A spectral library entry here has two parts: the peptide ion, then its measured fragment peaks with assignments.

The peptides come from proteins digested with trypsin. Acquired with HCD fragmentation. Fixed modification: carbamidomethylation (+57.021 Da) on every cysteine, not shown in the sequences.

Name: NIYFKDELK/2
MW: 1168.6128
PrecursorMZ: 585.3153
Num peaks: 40
129.103 49 y1-H2O
130.087 24 y1-NH3
136.076 78 Y immonium
141.102 7
147.113 33 y1
155.118 12
156.077 18
183.114 10
185.055 8
187.145 12
200.140 100 a2
201.123 7
202.083 11
212.067 8
213.051 7
228.135 20 b2
230.077 51
253.095 7
260.198 11 y2
284.172 12
391.199 9 b3
453.215 14
471.750 15 y7(2+)
472.212 14
504.265 9 y4
515.263 13
533.289 7
566.294 12
583.361 10
632.361 10 y5
633.339 10
635.311 7
683.302 7
712.401 11
713.389 8
779.433 22 y6
796.385 7
827.409 19
871.442 8
942.497 57 y7
Confidence: almost certain, 99%

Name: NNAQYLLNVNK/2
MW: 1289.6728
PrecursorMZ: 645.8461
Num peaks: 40
136.076 57 Y immonium
141.102 12
147.113 32 y1
173.129 11
175.120 16
184.072 40
185.166 13
195.040 18
200.140 14 int LN-CO
201.100 15 a2
201.124 20
207.113 18
212.067 54 b2-NH3
215.139 12
226.119 14
228.135 14 int LN
229.094 100 b2
243.146 10 y2-H2O
261.156 53 y2
266.079 22
272.172 19
277.155 17 int YL
283.103 32 b3-NH3
300.131 67 b3
341.219 17 int LLN
360.227 22 y3
365.186 11
394.140 13
411.166 17 b4-NH3
474.269 49 y4
587.355 39 y5
591.258 15 b5
697.440 12
700.435 43 y6
863.498 60 y7
911.453 14
974.533 21 y8-NH3
991.564 35 y8
1056.575 11
1062.589 28 y9
Confidence: almost certain, 99%